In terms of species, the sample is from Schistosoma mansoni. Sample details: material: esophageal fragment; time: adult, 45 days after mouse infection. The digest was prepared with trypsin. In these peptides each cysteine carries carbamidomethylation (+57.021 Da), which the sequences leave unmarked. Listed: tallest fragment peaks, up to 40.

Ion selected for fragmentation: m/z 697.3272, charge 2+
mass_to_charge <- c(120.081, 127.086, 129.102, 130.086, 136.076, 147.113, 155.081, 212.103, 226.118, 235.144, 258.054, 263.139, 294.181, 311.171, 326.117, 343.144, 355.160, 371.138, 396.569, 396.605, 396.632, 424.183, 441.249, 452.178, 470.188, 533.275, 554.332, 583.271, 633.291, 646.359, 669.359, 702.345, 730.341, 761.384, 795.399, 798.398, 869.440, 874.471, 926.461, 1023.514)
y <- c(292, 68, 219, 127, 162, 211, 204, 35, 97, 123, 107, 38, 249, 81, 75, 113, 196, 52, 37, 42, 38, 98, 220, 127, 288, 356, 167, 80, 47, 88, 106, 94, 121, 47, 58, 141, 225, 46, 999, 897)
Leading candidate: CN[-17.0265]LPGAEDLFFK
Certainty: 75%
Precursor neutral mass: 1392.640 Da
Peak annotations: 120.081 is imm(F), 127.086 is internal PG-CO, 129.102 is y1-H2O, 130.086 is y1-NH3, 147.113 is y1, 155.081 is internal PG, 226.118 is internal PGA, 258.054 is b2, 294.181 is y2, 343.144 is a3, 355.160 is internal PGAE, 371.138 is b3, 441.249 is y3, 470.188 is internal PGAED, 554.332 is y4, 583.271 is internal PGAEDL, 669.359 is y5, 798.398 is y6, 869.440 is y7, 926.461 is y8, 1023.514 is y9